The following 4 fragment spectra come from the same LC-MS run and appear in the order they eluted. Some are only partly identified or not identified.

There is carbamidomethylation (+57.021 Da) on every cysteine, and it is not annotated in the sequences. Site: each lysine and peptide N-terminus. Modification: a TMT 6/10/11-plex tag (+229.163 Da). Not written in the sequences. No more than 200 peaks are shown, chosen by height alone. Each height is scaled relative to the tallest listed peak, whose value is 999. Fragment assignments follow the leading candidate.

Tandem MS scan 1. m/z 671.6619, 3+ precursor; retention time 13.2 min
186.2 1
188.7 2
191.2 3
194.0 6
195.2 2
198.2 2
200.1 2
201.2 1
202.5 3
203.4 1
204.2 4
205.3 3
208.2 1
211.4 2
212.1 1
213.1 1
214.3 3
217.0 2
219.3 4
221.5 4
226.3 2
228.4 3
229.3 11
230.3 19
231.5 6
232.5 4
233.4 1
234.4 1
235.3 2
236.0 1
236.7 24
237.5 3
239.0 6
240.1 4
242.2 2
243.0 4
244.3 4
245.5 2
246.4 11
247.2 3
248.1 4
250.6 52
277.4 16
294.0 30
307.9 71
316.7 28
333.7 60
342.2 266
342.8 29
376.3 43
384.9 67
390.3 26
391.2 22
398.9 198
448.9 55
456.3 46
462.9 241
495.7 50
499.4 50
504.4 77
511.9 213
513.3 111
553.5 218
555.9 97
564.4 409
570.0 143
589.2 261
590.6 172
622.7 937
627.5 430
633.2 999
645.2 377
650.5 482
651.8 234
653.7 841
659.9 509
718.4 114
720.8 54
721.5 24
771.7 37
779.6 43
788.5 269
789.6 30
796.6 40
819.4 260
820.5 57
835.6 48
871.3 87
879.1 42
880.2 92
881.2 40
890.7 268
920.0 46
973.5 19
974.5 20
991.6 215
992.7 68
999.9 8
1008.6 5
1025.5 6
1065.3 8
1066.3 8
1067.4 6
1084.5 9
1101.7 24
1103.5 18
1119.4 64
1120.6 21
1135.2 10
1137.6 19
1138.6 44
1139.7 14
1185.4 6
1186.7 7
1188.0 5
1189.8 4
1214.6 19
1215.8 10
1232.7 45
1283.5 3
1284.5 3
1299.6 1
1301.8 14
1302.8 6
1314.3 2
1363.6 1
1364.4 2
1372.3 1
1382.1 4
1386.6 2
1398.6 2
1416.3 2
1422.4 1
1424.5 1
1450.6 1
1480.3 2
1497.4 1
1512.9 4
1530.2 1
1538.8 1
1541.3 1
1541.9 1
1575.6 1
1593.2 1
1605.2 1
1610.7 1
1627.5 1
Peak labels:
589.2  y5
718.4  y6 +E
819.4  y7 +T
890.7  y8 +A
991.6  y9 +T
1119.4  y10 +Q
1232.7  y11 +L
307.9  b3²⁺ +RNN
511.9  b6²⁺ +S[+79.9663]LQ
920.0  b14²⁺
342.2  b4-H3PO4²⁺
796.6  b5-H3PO4
398.9  b5-H3PO4²⁺
462.9  b6-H3PO4²⁺
513.3  b7-H3PO4²⁺
553.5  b7-H2O²⁺
720.8  b11-H3PO4²⁺
771.7  b12-H3PO4²⁺
835.6  b13-H3PO4²⁺
871.3  b14-H3PO4²⁺
992.7  y9 iso1
1120.6  y10 iso1
Possible sequences:
- RNNS[+79.9663]LQTATENTQAR (confident)
Calculated monoisotopic mass: 2011.9639 Da
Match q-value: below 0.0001
Taxon: Homo sapiens

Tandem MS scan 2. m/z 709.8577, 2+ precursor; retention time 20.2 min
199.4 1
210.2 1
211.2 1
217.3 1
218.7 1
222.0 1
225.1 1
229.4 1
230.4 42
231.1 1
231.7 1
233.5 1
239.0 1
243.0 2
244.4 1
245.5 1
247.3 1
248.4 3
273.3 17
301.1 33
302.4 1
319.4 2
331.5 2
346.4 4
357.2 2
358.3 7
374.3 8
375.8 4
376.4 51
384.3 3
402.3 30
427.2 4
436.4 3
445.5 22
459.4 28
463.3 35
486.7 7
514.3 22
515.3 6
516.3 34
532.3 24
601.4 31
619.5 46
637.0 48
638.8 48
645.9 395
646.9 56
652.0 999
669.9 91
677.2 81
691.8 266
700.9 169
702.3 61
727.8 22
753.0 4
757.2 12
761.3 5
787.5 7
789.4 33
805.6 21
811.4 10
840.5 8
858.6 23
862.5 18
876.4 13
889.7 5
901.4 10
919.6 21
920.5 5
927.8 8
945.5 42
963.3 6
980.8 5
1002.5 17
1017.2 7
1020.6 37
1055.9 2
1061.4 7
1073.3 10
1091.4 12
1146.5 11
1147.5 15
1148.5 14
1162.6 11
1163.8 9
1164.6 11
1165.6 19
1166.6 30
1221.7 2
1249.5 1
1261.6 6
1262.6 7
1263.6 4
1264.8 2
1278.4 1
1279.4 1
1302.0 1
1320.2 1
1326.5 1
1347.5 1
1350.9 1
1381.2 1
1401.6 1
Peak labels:
376.4  y1 +K
463.3  y2 +S
301.1  b1 +A
402.3  b2 +T
459.4  b3 +G
516.3  b4 +G
702.3  b5 +W
789.4  b6 +S
532.3  y3-H3PO4
619.5  y4-H3PO4
805.6  y5-H3PO4
919.6  y7-H3PO4
1020.6  y8-H3PO4
858.6  b7-H3PO4
945.5  b8-H3PO4
700.9  precursor-H2O²⁺
920.5  y7-H3PO4 iso1
Possible sequences:
- ATGGWSS[+79.9663]SK (tentative)
- ATGGWSSS[+79.9663]K (tentative)
The fragments leave the site open.
Taxon: Homo sapiens

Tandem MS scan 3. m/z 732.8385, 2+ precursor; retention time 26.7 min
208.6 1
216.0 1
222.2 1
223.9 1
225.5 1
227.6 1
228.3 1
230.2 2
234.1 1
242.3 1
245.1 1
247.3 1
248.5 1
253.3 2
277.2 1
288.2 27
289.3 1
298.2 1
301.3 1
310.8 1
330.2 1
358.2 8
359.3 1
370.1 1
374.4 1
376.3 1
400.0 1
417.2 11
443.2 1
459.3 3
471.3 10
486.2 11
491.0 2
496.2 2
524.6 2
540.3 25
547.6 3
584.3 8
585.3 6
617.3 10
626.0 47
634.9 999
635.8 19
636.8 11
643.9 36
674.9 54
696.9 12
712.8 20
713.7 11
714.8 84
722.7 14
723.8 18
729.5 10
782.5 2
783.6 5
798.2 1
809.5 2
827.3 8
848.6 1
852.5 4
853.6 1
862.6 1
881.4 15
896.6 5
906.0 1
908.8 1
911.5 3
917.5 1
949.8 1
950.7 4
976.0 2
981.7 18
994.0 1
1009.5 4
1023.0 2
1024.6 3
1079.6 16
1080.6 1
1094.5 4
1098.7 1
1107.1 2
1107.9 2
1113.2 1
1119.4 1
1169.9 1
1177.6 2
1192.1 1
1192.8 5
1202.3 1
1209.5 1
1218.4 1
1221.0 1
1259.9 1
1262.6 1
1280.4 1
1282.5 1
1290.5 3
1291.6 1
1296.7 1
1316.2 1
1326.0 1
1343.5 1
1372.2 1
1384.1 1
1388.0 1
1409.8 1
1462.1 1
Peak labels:
288.2  y2 +IR
540.3  b3-H3PO4
Possible sequences:
- QLS[+79.9663]SGVS[+79.9663]EIR (leaning)
- QLSS[+79.9663]GVS[+79.9663]EIR (doubtful)
- QLS[+79.9663]S[+79.9663]GVSEIR (doubtful)
The fragments leave the site open.
Taxon: Homo sapiens

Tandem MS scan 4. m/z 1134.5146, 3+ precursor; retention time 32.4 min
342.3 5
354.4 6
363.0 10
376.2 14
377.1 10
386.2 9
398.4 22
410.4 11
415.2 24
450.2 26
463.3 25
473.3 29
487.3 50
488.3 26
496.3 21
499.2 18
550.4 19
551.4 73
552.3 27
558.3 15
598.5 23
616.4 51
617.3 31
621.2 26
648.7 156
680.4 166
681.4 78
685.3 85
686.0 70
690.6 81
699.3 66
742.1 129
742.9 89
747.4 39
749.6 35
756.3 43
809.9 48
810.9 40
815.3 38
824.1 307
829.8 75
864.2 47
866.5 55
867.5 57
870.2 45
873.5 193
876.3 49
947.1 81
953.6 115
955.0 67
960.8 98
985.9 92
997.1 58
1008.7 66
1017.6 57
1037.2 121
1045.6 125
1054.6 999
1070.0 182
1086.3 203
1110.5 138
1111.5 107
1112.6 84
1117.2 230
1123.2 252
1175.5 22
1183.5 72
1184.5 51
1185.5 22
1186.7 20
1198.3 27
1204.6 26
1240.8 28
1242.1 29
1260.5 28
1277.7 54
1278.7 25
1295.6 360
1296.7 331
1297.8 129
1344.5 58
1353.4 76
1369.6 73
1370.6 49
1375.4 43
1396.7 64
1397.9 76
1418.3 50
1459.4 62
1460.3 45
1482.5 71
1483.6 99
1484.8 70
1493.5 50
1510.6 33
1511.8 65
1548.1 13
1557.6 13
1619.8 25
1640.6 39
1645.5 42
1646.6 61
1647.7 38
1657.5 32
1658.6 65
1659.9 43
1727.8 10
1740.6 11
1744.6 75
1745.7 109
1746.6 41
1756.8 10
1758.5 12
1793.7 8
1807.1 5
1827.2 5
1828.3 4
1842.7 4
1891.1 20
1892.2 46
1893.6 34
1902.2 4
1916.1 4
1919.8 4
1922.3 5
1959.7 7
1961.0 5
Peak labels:
450.2  y3 +QM[+15.9949]R
551.4  y4 +T
866.5  y7 +SVE
953.6  y8 +S
1054.6  y9 +T
1295.6  y12 +PSG
648.7  y12²⁺
1396.7  y13 +T
960.8  y17²⁺
1110.5  y20²⁺ +GEL
496.3  b2 +VS[+79.9663]
1183.5  b9
1369.6  b11 +GE
685.3  b11²⁺
742.1  b12²⁺ +L
1277.7  y12-H2O
398.4  b2-H3PO4
824.1  b14-H3PO4²⁺
680.4  y5 or b4
552.3  y4 iso1
1184.5  b9 iso1
1296.7  y12 iso1
1370.6  b11 iso1
Possible sequences:
- VS[+79.9663]PSSTEADGELYVFNTPSGTSSVETQM[+15.9949]R (fairly confident)
- VSPSS[+79.9663]TEADGELYVFNTPSGTSSVETQM[+15.9949]R (doubtful)
- VSPS[+79.9663]STEADGELYVFNTPSGTSSVETQM[+15.9949]R (doubtful)
The fragments leave the site open.
Calculated monoisotopic mass: 3400.5221 Da
Taxon: Homo sapiens

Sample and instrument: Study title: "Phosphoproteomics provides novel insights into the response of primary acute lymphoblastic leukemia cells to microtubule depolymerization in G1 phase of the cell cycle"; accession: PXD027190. In terms of species, the sample is from Homo sapiens. The proteins were cleaved with trypsin. For these measurements the instrument was Orbitrap Fusion Lumos. Expect fragment mass errors of up to 0.5 m/z.